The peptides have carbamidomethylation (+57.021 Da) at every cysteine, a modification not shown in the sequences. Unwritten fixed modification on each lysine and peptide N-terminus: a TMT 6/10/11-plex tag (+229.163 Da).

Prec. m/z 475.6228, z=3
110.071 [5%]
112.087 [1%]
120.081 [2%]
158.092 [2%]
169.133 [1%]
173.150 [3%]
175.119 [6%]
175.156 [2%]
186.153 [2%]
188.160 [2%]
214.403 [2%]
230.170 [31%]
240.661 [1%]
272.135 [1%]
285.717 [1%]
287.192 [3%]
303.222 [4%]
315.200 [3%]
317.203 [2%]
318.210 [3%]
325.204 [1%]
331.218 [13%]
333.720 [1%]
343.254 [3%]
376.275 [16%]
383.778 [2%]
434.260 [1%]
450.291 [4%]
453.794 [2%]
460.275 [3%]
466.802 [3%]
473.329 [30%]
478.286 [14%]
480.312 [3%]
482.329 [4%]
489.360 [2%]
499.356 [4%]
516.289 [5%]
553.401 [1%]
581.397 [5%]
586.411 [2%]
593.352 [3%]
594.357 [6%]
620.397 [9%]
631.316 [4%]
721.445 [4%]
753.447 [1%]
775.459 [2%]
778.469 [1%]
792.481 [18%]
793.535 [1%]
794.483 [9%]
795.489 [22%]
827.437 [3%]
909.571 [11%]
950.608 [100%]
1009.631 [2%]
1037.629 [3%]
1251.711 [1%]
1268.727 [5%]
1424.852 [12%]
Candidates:
* LRVPVDQVNR (prob. 90%)
Modifications: only the fixed ones
Intensity explained: 24%
Backbone bonds with an ion: 7 of 9
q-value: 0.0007
From protein: Potassium-transporting ATPase alpha chain 1 (ATP4A, P20648)
Protein positions: 659-668
Protein's organism: Homo sapiens
Measured neutral mass: 1423.847 Da
Residues whose order the peaks leave open: P4-V5, V8-N9
What each peak is:
| m/z | ion |
|---|---|
| 175.119 | y1 |
| 516.289 | y4 |
| 631.316 | y5 |
| 827.437 | y7 |
| 343.254 | b1 |
| 499.356 | b2 |
| 909.571 | b6 |
| 1037.629 | b7 |
| 158.092 | y1-NH3 |
| 272.135 | y2-NH3 |
| 482.329 | b2-NH3 |
| 581.397 | b3-NH3 |
| 1009.631 | a7 |
| 1424.852 | prec |
| 112.087 | imm. R-NH3 |
| 230.170 | whole tag |

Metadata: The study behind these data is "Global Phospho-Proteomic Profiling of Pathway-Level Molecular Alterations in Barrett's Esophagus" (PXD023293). Sample from Homo sapiens. Sample conditions: material: esophageal biopsy; multiplexed: Barrett's esophagus, paired adjacent normal and non-Barrett's control biopsies. Peptides were generated by digestion with trypsin. MS used: Q Exactive HF-X. Fragment peaks have been charge-reduced to 1+ wherever their charge could be determined.